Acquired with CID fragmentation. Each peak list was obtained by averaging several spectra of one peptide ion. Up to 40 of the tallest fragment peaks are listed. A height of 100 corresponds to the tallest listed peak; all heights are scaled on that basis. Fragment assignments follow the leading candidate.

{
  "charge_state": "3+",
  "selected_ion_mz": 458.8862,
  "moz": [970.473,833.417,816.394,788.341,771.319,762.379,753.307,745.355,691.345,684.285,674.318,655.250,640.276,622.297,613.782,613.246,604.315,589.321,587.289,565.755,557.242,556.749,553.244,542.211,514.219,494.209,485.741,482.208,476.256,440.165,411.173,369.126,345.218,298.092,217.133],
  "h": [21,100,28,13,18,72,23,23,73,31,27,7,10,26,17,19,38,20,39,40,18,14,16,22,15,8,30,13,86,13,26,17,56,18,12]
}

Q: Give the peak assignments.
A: {"217.133": "a(2)", "298.092": "int(C[Carbamidomethyl]H)", "345.218": "y(3)", "369.126": "int(C[Carbamidomethyl]HA)", "411.173": "int(LC[Carbamidomethyl]H)", "440.165": "int(C[Carbamidomethyl]HAA)", "476.256": "y(4)", "482.208": "int(LC[Carbamidomethyl]HA)", "485.741": "y(9)^2+", "514.219": "a(4)", "542.211": "b(4)", "556.749": "y(10)-H2O^2+", "557.242": "y(10)-NH3^2+", "565.755": "y(10)^2+", "587.289": "y(5)-NH3", "604.315": "y(5)", "613.246": "b(5)", "613.782": "y(11)-NH3^2+", "622.297": "y(11)^2+", "674.318": "y(6)-NH3", "684.285": "b(6)", "691.345": "y(6)", "745.355": "y(7)-NH3", "753.307": "b(7)-H2O", "762.379": "y(7)", "771.319": "b(7)", "816.394": "y(8)-NH3", "833.417": "y(8)", "970.473": "y(9)"}

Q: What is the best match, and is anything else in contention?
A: MLC[Carbamidomethyl]HAASQMGIR
P(correct): 0.99

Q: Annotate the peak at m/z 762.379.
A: The annotation at m/z 762.379 is y(7), which stands for the last 7 residues (ASQMGIR), charge 1+.

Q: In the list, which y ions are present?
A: y3, y4, y5, y6, y7, y8, y9, y10 and y11.

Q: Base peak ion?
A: The m/z 833.417 peak is y(8), meaning the last 8 residues (AASQMGIR), charge 1+.